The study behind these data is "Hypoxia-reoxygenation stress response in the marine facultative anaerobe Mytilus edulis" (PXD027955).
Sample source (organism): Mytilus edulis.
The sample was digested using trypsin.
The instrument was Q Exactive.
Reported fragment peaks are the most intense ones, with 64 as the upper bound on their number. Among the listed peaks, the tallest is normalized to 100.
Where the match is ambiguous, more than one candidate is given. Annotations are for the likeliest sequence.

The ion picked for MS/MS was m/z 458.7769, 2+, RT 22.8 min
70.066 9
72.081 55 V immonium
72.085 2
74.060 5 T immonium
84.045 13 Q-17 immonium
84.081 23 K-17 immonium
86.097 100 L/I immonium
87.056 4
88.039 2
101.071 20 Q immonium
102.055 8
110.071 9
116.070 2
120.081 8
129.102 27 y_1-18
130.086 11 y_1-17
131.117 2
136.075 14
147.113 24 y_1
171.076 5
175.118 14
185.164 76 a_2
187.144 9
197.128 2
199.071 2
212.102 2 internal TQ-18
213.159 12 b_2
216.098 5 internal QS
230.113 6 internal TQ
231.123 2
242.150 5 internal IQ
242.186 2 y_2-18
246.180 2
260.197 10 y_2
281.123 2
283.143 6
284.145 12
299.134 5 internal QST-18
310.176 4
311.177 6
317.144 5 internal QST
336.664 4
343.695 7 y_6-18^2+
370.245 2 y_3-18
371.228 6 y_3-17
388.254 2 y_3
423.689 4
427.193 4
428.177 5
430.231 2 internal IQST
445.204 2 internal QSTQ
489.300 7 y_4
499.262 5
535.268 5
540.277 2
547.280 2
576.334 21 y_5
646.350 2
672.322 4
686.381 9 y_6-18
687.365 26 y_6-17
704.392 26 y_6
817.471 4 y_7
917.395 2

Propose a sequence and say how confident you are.
VIQSTQLK (very strong)

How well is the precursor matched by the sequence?
A theoretical m/z of 458.7767 puts the error at +0.3 ppm.

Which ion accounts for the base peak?
What appears at m/z 86.097 is L/I immonium, namely the immonium ion of leucine or isoleucine.